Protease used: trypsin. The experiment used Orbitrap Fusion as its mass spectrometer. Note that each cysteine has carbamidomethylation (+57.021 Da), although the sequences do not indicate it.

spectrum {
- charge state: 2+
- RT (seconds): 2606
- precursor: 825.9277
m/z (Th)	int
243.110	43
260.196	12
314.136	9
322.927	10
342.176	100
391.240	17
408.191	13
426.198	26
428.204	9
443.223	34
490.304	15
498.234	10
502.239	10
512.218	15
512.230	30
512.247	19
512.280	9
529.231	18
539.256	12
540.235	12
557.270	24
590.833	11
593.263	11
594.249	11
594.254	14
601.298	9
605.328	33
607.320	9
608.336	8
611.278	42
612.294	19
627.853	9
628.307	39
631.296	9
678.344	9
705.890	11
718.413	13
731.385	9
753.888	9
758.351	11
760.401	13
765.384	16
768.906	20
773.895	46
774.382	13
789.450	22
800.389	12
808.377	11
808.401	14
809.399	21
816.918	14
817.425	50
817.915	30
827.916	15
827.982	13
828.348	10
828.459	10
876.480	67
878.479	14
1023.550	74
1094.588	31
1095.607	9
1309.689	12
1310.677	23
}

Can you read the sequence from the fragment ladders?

In neutral form, the 2+ precursor at m/z 825.9277 has a mass of 1649.841 Da.

y series, reading in from the C-terminus, initial value water plus a proton (19.018):
y2 260.196: +241.178 = a gap consistent with K + L/I
y3 391.240: +131.044 = M
y4 490.304: +99.064 = V
y5 605.328: +115.024 = D
y6 718.413: +113.085 = L/I
y7 789.450: +71.037 = A
y8 876.480: +87.030 = S
y9 1023.550: +147.070 = F
y10 1094.588: +71.038 = A
y12 1309.689: +215.101 = a gap consistent with N + T, or Q + S
MH+ exceeds the last y ion by 341.16, corresponding to a gap of unknown composition

b series, N-terminal end first, starting from the mass of a proton (1.007):
b2 243.110: +242.103 = a gap consistent with N + Q
b3 342.176: +99.066 = V
b4 443.223: +101.047 = T
b5 557.270: +114.047 = N
b6 628.307: +71.037 = A

Sequence with mass gaps: [242.103]VTNAFSALDVM[241.178]. Each L may be isoleucine.

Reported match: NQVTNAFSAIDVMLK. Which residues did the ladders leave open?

242.103: NQ, 242.102 by calculation
241.178: LK, 241.179 by calculation
Peptide mass: 1649.845 Da (calculated).

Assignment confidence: 99%
Matched peaks: b3 at 342.176; y9 at 1023.550; y8 at 876.480; prec-NH3++ at 817.425; b2 at 243.110; b6-NH3 at 611.278; b6 at 628.307; b4 at 443.223; y5 at 605.328; y10 at 1094.588; b4-NH3 at 426.198; b5 at 557.270; y7 at 789.450; y14++ at 768.906; y3 at 391.240; y4 at 490.304; prec-H2O++ at 816.918; y6 at 718.413; y14-NH3++ at 760.401; y12 at 1309.689; b5-H2O at 539.256; y2 at 260.196; b5-NH3 at 540.235; b7-NH3 at 758.351; y9++ at 512.280